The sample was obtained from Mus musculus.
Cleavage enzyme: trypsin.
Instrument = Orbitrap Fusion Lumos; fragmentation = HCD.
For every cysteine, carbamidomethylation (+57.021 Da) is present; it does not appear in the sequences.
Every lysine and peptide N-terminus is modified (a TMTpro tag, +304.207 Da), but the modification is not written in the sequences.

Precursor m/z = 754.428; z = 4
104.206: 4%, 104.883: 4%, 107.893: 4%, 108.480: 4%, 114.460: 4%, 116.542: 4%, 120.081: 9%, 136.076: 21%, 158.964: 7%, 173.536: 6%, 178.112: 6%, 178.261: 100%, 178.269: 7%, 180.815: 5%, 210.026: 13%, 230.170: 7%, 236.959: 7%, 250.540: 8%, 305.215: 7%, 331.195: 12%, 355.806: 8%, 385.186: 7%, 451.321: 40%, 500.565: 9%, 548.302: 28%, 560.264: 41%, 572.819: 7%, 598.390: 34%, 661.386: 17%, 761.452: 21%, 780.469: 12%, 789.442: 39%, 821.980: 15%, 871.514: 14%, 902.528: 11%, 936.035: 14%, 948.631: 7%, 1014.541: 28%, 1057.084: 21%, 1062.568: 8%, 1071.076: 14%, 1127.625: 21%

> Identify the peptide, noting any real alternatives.
ENLQLNQEVGAIREELLYFK, confident, 99%

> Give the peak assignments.
451.321: y1; 598.390: y2; 761.452: y3; 821.980: y11^2+; 871.514: y12^2+; 936.035: y13^2+; 1057.084: y15^2+; 548.302: b2; 661.386: b3; 789.442: b4; 902.528: b5; 1014.541: b15^2+; 1071.076: b16^2+; 1127.625: b17^2+; 1062.568: b16-NH3^2+; 120.081: imm F; 136.076: imm Y; 305.215: cleaved tag

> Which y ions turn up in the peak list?
y1, y2, y3, y11, y12, y13 and y15.

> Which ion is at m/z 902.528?
m/z 902.528 is due to b5, that is, the first 5 residues (ENLQL), charge 1+.

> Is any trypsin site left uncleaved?
1 skipped, after R13.